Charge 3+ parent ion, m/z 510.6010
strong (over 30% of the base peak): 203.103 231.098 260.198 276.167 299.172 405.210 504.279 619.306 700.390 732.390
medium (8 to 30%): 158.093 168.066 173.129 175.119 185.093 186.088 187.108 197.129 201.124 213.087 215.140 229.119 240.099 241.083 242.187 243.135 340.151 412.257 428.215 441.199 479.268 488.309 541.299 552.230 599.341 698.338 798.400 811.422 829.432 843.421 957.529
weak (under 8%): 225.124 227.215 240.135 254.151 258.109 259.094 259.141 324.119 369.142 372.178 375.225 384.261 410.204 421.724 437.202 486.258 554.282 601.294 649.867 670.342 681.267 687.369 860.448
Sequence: IGQLEEQLDVETR - 99%
Formula: C64H108N18O25
Mass error: +5.1 ppm
Share of listed intensity explained: 65%
Neutral mass: 1528.781 Da
Order not fixed by the main ion series: I1-Q3
Ion assignments:
* 175.119 = y1
* 276.167 = y2
* 405.210 = y3
* 504.279 = y4
* 619.306 = y5
* 732.390 = y6
* 860.448 = y7
* 299.172 = b3
* 412.257 = b4
* 541.299 = b5
* 670.342 = b6
* 798.400 = b7
* 158.093 = y1-NH3
* 259.141 = y2-NH3
* 601.294 = y5-H2O
* 843.421 = y7-NH3
* 421.724 = y7-H2O++
* 384.261 = a4
* 186.088 = int(GQ)
* 201.124 = int(LD-CO)
* 203.103 = int(ET-CO)
* 213.087 = int(ET-H2O)
* 215.140 = int(LE-CO)
* 225.124 = int(LE-H2O)
* 229.119 = int(LD)
* 231.098 = int(ET)
* 240.099 = int(EQ-H2O)
* 241.083 = int(EE-H2O)
* 243.135 = int(LE)
* 258.109 = int(EQ)
* 259.094 = int(EE)
* 372.178 = int(LEE)
* 428.215 = int(GQLE)

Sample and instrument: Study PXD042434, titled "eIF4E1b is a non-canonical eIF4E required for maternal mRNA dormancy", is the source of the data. Derived from Danio rerio. Protein digestion was performed with trypsin. How were the ions fragmented? By HCD.